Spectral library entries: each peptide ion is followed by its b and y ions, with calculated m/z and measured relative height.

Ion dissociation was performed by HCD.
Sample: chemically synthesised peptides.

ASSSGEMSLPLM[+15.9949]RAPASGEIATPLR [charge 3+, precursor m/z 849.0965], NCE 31
159.076|10(b2) 175.119|10(y1) 246.108|2(b3) 333.140|4(b4) 385.256|6(y3) 390.162|2(b5) 486.303|3(y4) 519.205|6(b6) 556.309|2(y11^2) 557.341|7(y5)
650.245|2(b7) 669.878|9(y13^2) 670.425|11(y6) 737.277|2(b8) 743.396|2(y14^2) 799.467|3(y7) 799.938|3(y15^2) 848.464|100(y16^2) 850.361|1(b9) 856.489|7(y8)
905.006|20(y17^2) 943.521|8(y9) 948.522|43(y18^2) 1014.042|26(y19^2) 1014.558|34(y10) 1078.564|7(y20^2) 1107.074|17(y21^2) 1111.611|20(y11) 1150.590|6(y22^2) 1182.648|6(y12)
1186.085|2(b24^2) 1194.107|5(y23^2) 1237.623|1(y24^2)

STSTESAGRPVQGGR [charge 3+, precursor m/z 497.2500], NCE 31
175.119|1(y1) 189.087|13(b2) 276.119|1(b3) 289.162|1(y3) 307.174|1(y6^2) 377.167|1(b4) 385.225|1(y7^2) 413.736|8(y8^2) 417.220|1(y4) 449.254|10(y9^2)
492.770|43(y10^2) 557.292|30(y11^2) 607.815|32(y12^2) 613.342|7(y6) 651.331|100(y13^2) 701.855|3(y14^2)

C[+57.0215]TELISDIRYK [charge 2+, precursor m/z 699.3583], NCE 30
147.113|12(y1) 262.086|37(b2) 391.128|69(b3) 466.277|10(y3) 504.212|55(b4) 568.819|6(y9^2) 579.361|61(y4) 617.296|7(b5) 619.343|6(y10^2) 694.388|18(y5)
781.420|100(y6) 894.504|76(y7) 1007.588|49(y8) 1136.631|46(y9) 1237.679|6(y10)

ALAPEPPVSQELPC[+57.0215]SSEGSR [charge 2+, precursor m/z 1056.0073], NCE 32
175.119|1(y1) 185.128|7(b2) 256.166|3(b3) 262.151|1(y2) 319.172|3(y3) 353.218|1(b4) 448.215|1(y4) 482.261|1(b5) 535.247|1(y5) 579.314|1(b6)
622.279|1(y6) 766.854|4(y14^2) 775.435|1(b8) 782.310|1(y7) 815.380|100(y15^2) 879.362|24(y8) 879.902|1(y16^2) 928.428|4(y17^2) 963.947|2(y18^2) 992.447|5(y9)
1119.568|1(b11) 1121.489|4(y10) 1249.548|3(y11) 1336.580|8(y12) 1435.648|1(y13) 1532.701|5(y14) 1629.754|10(y15) 1758.796|1(y16) 1855.849|1(y17)

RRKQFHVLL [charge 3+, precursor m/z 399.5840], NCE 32
132.102|6(y1) 157.108|1(b2^2) 245.186|7(y2) 313.210|1(b2) 358.719|1(b5^2) 427.249|100(b6^2) 476.783|39(b7^2) 533.325|5(b8^2) 716.431|4(b5) 853.490|2(b6)

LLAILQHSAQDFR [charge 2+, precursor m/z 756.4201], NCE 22
175.119|8(y1) 227.175|7(b2) 298.213|21(b3) 322.187|100(y2) 411.297|26(b4) 437.214|6(y3) 494.733|3(y8^2) 524.381|12(b5) 551.275|9(y9^2) 565.273|5(y4)
607.817|19(y10^2) 636.310|9(y5) 643.336|38(y11^2) 652.439|13(b6) 699.878|6(y12^2) 723.342|27(y6) 789.498|17(b7) 860.401|44(y7) 876.530|10(b8) 947.567|4(b9)
988.460|28(y8) 1075.626|5(b10) 1101.544|25(y9) 1190.653|67(b11) 1214.628|2(y10) 1285.665|4(y11) 1337.721|6(b12)